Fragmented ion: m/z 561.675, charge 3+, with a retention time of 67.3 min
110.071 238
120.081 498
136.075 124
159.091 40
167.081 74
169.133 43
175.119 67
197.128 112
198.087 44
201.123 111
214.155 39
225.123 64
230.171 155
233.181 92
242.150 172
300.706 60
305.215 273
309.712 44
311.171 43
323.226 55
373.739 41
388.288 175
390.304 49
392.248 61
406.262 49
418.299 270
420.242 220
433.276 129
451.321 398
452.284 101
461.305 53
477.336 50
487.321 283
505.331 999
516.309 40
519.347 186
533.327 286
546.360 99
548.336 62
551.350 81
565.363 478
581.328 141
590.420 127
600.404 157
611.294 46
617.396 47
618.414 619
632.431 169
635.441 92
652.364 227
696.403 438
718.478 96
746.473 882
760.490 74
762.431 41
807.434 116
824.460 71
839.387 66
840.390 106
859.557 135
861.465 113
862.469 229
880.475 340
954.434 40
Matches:
- [TMTpro]-LSIQLQMNK[TMTpro], 0.99
Elemental formula: C62[13C]14H133N15[15N]4O20S
Explained intensity: 54%
Bonds covered: 8 of 8
From protein: Sentrin-specific protease 6 (SENP6, Q9GZR1)
Interpreted peaks:
201.12 → internal-SI
214.16 → internal-IQ-CO
242.15 → internal-IQ
305.22 → whole tag
390.30 → a1
418.30 → b1
451.32 → y1
477.34 → a2
487.32 → b2-H2O
505.33 → b2
548.34 → y2-NH3
565.36 → y2
590.42 → a3
600.40 → b3-H2O
618.41 → b3
696.40 → y3
718.48 → a4
746.47 → b4
807.43 → y4-NH3
824.46 → y4
859.56 → b5

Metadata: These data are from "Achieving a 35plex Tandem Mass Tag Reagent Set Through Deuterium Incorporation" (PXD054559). Species: Homo sapiens. Conditions of this sample: material: cells. The sample was digested using trypsin. The fragmentation method was HCD.